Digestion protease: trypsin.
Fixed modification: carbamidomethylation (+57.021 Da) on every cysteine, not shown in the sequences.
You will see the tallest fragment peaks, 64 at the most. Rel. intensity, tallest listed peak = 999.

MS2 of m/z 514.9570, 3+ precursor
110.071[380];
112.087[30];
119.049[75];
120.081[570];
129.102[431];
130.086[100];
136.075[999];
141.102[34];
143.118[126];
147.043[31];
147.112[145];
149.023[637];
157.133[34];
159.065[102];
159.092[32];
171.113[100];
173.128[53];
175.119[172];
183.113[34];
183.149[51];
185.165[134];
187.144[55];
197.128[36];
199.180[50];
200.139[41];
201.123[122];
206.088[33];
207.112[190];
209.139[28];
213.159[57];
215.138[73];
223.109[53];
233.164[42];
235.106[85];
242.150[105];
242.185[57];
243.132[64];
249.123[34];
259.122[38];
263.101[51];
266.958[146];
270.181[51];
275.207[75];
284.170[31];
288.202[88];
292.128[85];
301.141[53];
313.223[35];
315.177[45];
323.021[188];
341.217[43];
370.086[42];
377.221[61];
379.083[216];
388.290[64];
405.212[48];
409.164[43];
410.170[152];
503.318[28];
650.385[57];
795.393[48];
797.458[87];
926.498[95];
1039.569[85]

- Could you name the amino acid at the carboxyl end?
  Lysine, K.

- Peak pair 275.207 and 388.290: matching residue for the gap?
  The step is 113.083; leucine or isoleucine (L/I) has residue mass 113.084 and matches it.

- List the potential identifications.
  {"YAGLVIEFFDLKK": "very high, 99%"}

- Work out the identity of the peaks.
  120.081 = imm F | 129.102 = y(1)-18 | 130.086 = y(1)-17 | 136.075 = imm Y | 147.112 = y(1) | 207.112 = a(2) | 235.106 = b(2) | 242.150 = int. AGL | 270.181 = int. GLV | 275.207 = y(2) | 292.128 = b(3) | 341.217 = int. AGLV | 388.290 = y(3) | 405.212 = b(4) | 410.170 = int. FFD | 503.318 = y(4) | 650.385 = y(5) | 797.458 = y(6) | 926.498 = y(7) | 1039.569 = y(8)

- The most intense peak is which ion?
  The signal at m/z 136.075 corresponds to imm Y, namely the immonium ion of tyrosine.

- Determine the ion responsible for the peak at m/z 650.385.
  The ion y(5) accounts for m/z 650.385: the last 5 residues (FDLKK), charge 1+.

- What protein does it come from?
  glutamine--tRNA ligase (A0A5K4FFE7), residues 429 to 441 (shared; other genes: 2).

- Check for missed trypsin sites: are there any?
  Missed after K12; count 1.